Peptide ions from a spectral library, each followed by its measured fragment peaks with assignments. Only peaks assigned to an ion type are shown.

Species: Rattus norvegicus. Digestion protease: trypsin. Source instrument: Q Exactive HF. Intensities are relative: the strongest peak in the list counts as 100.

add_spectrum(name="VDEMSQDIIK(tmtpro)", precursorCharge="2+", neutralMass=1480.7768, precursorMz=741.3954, peakList=[(187.11, 4, "a2"), (215.10, 22, "b2"), (216.10, 5, "int SQ"), (244.09, 3, "int QD"), (245.08, 11, "int DE"), (261.09, 3, "int EM"), (305.21, 5, "tag ion"), (316.15, 3, "a3"), (331.12, 10, "int SQD"), (344.15, 45, "b3"), (357.18, 2, "int QDI"), (376.12, 8, "int DEM"), (444.21, 4, "int SQDI"), (451.32, 85, "y1"), (451.79, 2, "y5-H2O 2+"), (462.17, 7, "int MSQD"), (463.15, 4, "int DEMS"), (475.19, 8, "b4"), (544.21, 4, "b5-H2O"), (562.22, 4, "b5"), (564.40, 100, "y2"), (677.49, 39, "y3"), (690.28, 3, "b6"), (787.29, 3, "b7-H2O"), (792.52, 55, "y4"), (805.30, 17, "b7"), (900.37, 3, "b8-H2O"), (902.56, 3, "y5-H2O"), (918.39, 4, "b8"), (920.57, 21, "y5"), (989.59, 3, "y6-H2O"), (990.58, 4, "y6-NH3"), (1007.61, 43, "y6"), (1138.65, 5, "y7"), (1481.78, 48, "parent")])
Reliability: 99%

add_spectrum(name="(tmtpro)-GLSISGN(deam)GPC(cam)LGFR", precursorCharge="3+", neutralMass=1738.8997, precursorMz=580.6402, peakList=[(120.08, 15, "imm F"), (175.12, 10, "y1"), (305.21, 14, "tag ion"), (362.24, 12, "b1"), (379.21, 19, "y3"), (447.33, 6, "a2"), (475.32, 25, "b2"), (492.29, 17, "y4"), (534.36, 8, "a3"), (544.34, 36, "b3-H2O"), (562.35, 100, "b3"), (647.44, 8, "a4"), (652.32, 18, "y5"), (657.43, 6, "b4-H2O"), (675.44, 19, "b4"), (749.38, 49, "y6"), (762.47, 7, "b5"), (806.40, 56, "y7"), (921.42, 14, "y8"), (978.45, 23, "y9"), (1047.47, 8, "y10-H2O"), (1065.48, 21, "y10")])
Reliability: 99%

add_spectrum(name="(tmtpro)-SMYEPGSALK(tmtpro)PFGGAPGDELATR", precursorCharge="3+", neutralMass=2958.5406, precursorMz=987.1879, peakList=[(175.12, 5, "y1"), (305.21, 8, "tag ion"), (392.25, 6, "b1"), (460.29, 4, "y4"), (523.29, 6, "b2"), (589.33, 21, "y5"), (658.35, 3, "a3"), (686.35, 11, "b3"), (787.40, 5, "a4"), (815.39, 38, "b4"), (841.40, 2, "y8-NH3"), (858.43, 17, "y8"), (858.54, 10, "int PGSALK(tmtpro)"), (912.44, 2, "b5"), (929.47, 4, "y9"), (969.47, 3, "b6"), (1043.51, 13, "y11"), (1056.50, 4, "b7"), (1109.53, 2, "b8-H2O"), (1127.53, 7, "b8"), (1190.58, 6, "y12"), (1240.62, 8, "b9"), (1270.62, 4, "y13-NH3"), (1287.63, 82, "y13"), (1384.70, 2, "b22-NH3 2+"), (1644.93, 9, "a10"), (1672.92, 52, "b10"), (1719.93, 13, "y14"), (1833.02, 5, "y15"), (1889.05, 2, "a12"), (1904.06, 4, "y16"), (1917.04, 4, "b12"), (1991.08, 2, "y17"), (2031.08, 3, "b14"), (2074.13, 3, "a15"), (2102.12, 7, "b15"), (2145.16, 28, "y19"), (2274.21, 3, "y20"), (2371.22, 4, "b18"), (2437.27, 3, "y21"), (2568.31, 3, "y22"), (2959.54, 100, "parent")])
Reliability: 99%

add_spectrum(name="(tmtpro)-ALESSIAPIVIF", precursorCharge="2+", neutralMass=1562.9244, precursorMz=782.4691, peakList=[(120.08, 7, "imm F"), (166.09, 2, "y1"), (169.10, 3, "int AP"), (183.15, 22, "int PI-CO"), (185.16, 7, "int IV-CO"), (211.14, 27, "int PI"), (213.16, 4, "int IV"), (279.17, 5, "y2"), (282.18, 4, "int IAP"), (305.21, 4, "tag ion"), (310.21, 19, "int PIV"), (348.26, 100, "a1"), (376.25, 6, "b1"), (381.25, 3, "int APIV"), (423.30, 2, "int PIVI"), (489.34, 7, "b2"), (588.38, 2, "y5"), (618.38, 11, "b3"), (687.40, 3, "b4-H2O"), (705.41, 9, "b4"), (774.43, 39, "b5-H2O"), (792.44, 42, "b5"), (877.53, 6, "a6"), (887.52, 32, "b6-H2O"), (905.53, 34, "b6"), (948.57, 2, "a7"), (958.55, 4, "b7-H2O"), (976.56, 84, "b7"), (1186.70, 5, "b9")])
Reliability: 99%